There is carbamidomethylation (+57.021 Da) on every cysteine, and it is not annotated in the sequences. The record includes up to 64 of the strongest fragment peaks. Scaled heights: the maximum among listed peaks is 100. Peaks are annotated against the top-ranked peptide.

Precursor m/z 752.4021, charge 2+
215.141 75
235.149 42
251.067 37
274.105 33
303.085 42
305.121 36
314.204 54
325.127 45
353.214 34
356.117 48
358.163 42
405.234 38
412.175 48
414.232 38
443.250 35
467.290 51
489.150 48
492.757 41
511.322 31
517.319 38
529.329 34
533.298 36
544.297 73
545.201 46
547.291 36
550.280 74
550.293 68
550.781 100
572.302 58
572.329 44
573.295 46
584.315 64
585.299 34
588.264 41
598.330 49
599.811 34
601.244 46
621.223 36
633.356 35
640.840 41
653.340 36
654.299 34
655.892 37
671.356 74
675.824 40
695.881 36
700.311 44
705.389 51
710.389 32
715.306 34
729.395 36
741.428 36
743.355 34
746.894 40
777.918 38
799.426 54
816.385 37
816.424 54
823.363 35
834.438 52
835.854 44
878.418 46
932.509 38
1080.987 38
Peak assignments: 405.234 y4, 705.389 y7, 932.509 y9, 215.141 b2, 314.204 b3, 443.250 b4, 572.302 b5, 671.356 b6, 799.426 b7, 550.280 b10^2+, 599.811 b11^2+, 572.329 y6-H2O, 816.424 y8-NH3, 653.340 b6-H2O, 544.297 a5, 358.163 internal-VEE, 550.781 b10^2+ M+1
Candidate: TIVEEVQDGKVISS
Certainty: fairly high
PTMs: none
Error: +4.5 ppm
Matched intensity: 33%
Termini: one end was not made by the enzyme

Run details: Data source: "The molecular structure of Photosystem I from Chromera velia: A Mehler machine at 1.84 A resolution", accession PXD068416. Source organism: Chromera velia. Gel spots excised, reduced (TCEP), alkylated (iodoacetamide), trypsin in-gel digestion; part of PsaS1 deglycosylated with PNGase F. EvoSep One, PepSep C18 15 cm, 44 min gradient, timsTOF SCP, DDA-PASEF. Sample conditions: extract: in-gel tryptic digest. Peptides were produced with trypsin as the protease. The mass spectrometer used for acquisition was timsTOF SCP.